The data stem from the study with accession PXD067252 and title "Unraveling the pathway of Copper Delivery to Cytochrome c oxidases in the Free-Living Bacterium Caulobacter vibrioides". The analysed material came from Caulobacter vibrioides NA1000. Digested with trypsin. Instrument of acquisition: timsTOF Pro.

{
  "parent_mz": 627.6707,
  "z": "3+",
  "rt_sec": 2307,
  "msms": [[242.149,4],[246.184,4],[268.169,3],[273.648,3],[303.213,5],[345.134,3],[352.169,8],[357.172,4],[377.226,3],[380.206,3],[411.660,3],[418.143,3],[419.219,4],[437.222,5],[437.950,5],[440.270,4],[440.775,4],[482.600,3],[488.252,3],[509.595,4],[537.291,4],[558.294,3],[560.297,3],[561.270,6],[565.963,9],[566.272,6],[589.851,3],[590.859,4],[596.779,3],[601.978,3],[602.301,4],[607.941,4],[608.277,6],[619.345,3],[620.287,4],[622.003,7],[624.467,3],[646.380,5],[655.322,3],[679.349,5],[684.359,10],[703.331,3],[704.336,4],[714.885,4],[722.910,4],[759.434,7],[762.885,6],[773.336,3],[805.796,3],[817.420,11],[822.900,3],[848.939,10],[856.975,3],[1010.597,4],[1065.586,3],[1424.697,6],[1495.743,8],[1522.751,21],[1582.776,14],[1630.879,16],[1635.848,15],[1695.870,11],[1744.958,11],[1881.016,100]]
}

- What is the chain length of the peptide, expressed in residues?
  The peptide has 16 residues.

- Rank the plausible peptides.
  1) HLWHEIGEIGHNVLVK (0.90)

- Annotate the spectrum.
  246.184 is y2, 352.169 is b5^2, 419.219 is b3-18, 437.222 is b3, 440.270 is y8^2, 440.775 is y8^2 13C, 558.294 is b9^2, 566.272 is int LWHE, 589.851 is y11^2, 622.003 is precursor-17^3, 655.322 is b11^2, 703.331 is b5, 722.910 is y13^2, 1065.586 is y10, 1522.751 is b13, 1630.879 is y14, 1635.848 is b14, 1881.016 is precursor

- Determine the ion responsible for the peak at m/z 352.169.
  Ion b5^2 is the peak at m/z 352.169: the first 5 residues (HLWHE), charge 2+.

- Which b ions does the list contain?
  b3, b5, b9, b11, b13 and b14.

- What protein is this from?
  YceI/cytochrome b561 periplasmic protein (CCNA_03502, A0A0H3CF39), residues 141 to 156.